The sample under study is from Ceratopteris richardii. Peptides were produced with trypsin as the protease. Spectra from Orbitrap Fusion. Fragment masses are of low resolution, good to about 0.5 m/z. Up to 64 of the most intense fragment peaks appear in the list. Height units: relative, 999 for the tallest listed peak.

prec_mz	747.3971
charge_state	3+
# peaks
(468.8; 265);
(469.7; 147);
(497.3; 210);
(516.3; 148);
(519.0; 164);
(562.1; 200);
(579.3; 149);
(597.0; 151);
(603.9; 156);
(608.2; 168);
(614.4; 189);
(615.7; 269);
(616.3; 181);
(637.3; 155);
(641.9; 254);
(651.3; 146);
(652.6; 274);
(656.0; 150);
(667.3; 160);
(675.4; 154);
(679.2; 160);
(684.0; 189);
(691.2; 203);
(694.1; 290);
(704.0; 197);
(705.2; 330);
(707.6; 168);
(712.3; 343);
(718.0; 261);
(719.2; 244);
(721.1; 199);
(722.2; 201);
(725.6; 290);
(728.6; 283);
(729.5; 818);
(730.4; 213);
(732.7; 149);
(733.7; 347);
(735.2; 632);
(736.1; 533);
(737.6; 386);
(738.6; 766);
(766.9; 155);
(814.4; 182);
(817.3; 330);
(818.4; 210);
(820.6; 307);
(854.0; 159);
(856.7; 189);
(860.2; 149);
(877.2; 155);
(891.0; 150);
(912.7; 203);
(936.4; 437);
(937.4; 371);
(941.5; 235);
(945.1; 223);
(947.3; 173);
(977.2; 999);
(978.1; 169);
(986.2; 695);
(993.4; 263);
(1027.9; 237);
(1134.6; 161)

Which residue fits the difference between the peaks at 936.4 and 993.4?
The gap equals 57.0 and corresponds to glycine (G), which has a residue mass of 57.0.

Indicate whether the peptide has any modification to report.
No modifications to list.

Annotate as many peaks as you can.
579.3 -> b_6+, 667.3 -> y_5+, 766.9 -> y_14++, 912.7 -> b_18++, 936.4 -> y_8+, 986.2 -> y_18++, 993.4 -> y_9+, 1134.6 -> b_11+

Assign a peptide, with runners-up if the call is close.
GLVPIVEPEVTLGPGDYSIER
Probability: 0.99

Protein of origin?
Fructose-bisphosphate aldolase (KP509_21G074600, A0A8T2SEK4), residues 221 to 241.

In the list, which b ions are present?
b6, b11 and b18.

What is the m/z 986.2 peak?
The signal at m/z 986.2 corresponds to y_18++, namely the last 18 residues (PIVEPEVTLGPGDYSIER), charge 2+.

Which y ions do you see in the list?
y5, y8, y9, y14 and y18.